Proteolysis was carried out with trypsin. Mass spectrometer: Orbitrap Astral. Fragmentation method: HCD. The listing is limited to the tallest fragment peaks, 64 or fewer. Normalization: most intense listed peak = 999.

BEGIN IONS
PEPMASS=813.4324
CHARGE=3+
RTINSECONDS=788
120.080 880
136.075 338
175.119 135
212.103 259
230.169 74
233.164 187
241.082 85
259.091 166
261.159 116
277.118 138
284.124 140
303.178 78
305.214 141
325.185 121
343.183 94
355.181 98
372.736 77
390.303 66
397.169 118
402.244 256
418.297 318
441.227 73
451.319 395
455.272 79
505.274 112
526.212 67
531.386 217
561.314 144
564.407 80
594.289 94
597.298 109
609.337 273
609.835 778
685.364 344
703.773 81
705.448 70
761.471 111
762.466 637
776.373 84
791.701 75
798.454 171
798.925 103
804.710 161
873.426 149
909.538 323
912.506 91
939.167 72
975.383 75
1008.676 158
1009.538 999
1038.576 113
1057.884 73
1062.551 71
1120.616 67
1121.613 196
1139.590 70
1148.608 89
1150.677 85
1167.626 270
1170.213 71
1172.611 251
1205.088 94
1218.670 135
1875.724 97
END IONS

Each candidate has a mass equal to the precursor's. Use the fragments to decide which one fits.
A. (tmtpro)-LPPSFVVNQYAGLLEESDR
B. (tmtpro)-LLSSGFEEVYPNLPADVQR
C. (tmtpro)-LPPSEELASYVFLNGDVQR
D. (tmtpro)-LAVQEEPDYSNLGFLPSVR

Result: B, (tmtpro)-LLSSGFEEVYPNLPADVQR.

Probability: 99%
Peaks accounted for: immonium F = 120.080, immonium Y = 136.075, y1+ = 175.119, internal-PN = 212.103, internal-EE-H2O = 241.082, internal-EE = 259.091, internal-FE = 277.118, internal-PAD = 284.124, y2+ = 303.178, whole tag = 305.214, internal-PNL = 325.185, y6++ = 343.183, a1+ = 390.303, y3+ = 402.244, b1+ = 418.297, y9++ = 505.274, b2+ = 531.386, y6+ = 685.364, b4+ = 705.448, b5+ = 762.466, y7+ = 798.454, b6+ = 909.538, y8+ = 912.506, y9+ = 1009.538, b7+ = 1038.576, b8+ = 1167.626, y10+ = 1172.611